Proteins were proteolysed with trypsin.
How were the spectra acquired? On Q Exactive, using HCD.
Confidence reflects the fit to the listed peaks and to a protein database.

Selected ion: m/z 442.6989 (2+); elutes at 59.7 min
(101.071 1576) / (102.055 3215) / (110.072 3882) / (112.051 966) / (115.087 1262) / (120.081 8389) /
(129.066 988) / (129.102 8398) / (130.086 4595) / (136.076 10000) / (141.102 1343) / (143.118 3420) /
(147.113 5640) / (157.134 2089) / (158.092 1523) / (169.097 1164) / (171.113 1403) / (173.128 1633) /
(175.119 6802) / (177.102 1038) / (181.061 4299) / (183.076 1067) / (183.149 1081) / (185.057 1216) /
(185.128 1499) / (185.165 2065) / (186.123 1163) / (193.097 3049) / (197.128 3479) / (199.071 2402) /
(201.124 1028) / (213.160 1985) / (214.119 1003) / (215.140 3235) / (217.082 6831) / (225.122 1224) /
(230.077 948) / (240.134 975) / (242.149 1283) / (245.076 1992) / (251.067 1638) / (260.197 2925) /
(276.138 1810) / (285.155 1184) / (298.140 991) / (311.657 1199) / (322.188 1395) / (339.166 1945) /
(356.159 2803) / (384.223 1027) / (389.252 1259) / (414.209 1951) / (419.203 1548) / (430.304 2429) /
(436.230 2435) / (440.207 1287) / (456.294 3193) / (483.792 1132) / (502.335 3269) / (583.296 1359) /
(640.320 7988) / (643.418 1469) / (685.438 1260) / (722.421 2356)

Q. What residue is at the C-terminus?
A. Arginine, i.e. R.

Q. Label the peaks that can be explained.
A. 175.119 y_1 +R, 322.188 y_2 +F, 436.230 y_3 +N, 583.296 y_4 +F, 640.320 y_5 +G, 245.076 b_2 +DE, 158.092 y_1-17, 419.203 y_3-17, 217.082 a_2, 102.055 Imm-E, 120.081 Imm-F

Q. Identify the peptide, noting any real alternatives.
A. DEGFNFR - 0.98